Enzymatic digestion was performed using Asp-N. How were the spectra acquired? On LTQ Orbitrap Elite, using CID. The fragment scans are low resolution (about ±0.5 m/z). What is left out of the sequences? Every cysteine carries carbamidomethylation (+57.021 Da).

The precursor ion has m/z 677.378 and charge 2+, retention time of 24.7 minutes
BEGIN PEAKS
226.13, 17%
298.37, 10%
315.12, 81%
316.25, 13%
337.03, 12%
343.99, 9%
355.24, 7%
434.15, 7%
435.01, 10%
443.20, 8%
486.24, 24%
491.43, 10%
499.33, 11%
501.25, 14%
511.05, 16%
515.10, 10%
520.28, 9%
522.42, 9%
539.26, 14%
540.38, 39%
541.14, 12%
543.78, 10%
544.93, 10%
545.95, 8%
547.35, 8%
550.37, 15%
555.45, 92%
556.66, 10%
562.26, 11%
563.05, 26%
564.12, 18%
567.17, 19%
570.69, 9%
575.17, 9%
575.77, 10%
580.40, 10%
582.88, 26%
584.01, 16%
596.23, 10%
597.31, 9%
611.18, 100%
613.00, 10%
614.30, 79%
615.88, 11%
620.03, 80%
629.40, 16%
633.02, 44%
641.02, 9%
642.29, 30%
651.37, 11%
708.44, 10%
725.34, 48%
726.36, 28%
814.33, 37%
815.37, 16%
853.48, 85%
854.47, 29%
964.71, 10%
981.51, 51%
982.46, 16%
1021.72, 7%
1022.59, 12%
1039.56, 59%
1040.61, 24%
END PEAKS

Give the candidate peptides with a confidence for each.
DEKKKNAPKPQA
ID confidence: 99%

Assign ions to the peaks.
315.12  y3 +PQA
443.20  y4 +K
540.38  y5 +P
611.18  y6 +A
725.34  y7 +N
853.48  y8 +K
981.51  y9 +K
491.43  y9²⁺
555.45  y10²⁺ +K
620.03  y11²⁺ +E
501.25  b4
629.40  b5 +K
814.33  b7 +NA
1039.56  b9 +PK
633.02  b11²⁺ +PQ
355.24  b3-H2O
1021.72  b9-H2O
1022.59  b9-NH3
815.37  b7 M+1
854.47  y8 M+1
982.46  y9 M+1
1040.61  b9 M+1

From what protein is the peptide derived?
Elongation factor 1-gamma (tef3, P40921), residues 233 to 244.